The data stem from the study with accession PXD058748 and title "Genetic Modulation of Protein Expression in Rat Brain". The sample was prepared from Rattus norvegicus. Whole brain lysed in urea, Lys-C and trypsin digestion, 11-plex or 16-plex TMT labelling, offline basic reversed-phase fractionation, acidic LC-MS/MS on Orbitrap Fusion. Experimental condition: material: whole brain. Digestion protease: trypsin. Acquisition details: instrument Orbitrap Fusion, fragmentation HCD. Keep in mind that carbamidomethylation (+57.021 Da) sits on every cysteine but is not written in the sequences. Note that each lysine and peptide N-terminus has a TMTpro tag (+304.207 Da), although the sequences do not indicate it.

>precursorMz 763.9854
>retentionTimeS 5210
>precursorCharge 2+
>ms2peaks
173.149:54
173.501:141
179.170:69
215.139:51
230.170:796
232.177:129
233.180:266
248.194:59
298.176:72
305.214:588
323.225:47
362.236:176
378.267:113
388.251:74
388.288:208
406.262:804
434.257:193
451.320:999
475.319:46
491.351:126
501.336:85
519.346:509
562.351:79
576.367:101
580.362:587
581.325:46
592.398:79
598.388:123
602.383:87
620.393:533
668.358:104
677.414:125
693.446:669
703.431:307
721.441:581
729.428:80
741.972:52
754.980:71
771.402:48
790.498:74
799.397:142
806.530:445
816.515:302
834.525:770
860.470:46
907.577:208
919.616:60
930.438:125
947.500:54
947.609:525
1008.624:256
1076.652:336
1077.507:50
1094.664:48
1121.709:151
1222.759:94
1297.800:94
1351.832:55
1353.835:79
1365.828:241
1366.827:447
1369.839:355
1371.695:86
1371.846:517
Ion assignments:
451.320,y(1) +K
580.362,y(2) +E
693.446,y(3) +L
806.530,y(4) +L
907.577,y(5) +T
1008.624,y(6) +T
1121.709,y(7) +L
406.262,b(1) +T
519.346,b(2) +L
620.393,b(3) +T
721.441,b(4) +T
834.525,b(5) +L
947.609,b(6) +L
1076.652,b(7) +E
562.351,y(2)-H2O
501.336,b(2)-H2O
602.383,b(3)-H2O
703.431,b(4)-H2O
816.515,b(5)-H2O
378.267,a(1)
491.351,a(2)
592.398,a(3)
919.616,a(6)
754.980,precursor-H2O^2+
215.139,internal LT
305.214,intact tag
Best candidate: TLTTLLEK
Match confidence: 0.99
Mods: only the fixed ones; Mass error: -0.9 ppm; Bond coverage: 7 of 7; From protein: Exocyst complex component 8 (Exoc8, O54924); Species: Rattus norvegicus; Precursor neutral mass: 1525.956 Da; Stretches of unproven order: none
Apparently also in the isolation window: EFSMMFK/2 at m/z 764.41, with b(2) 581.325, y(2) 598.388, b(3) 668.358, y(3) 729.428, b(4) 799.397, y(4) 860.470, b(5) 930.438, y(5) 947.500, b(6) 1077.507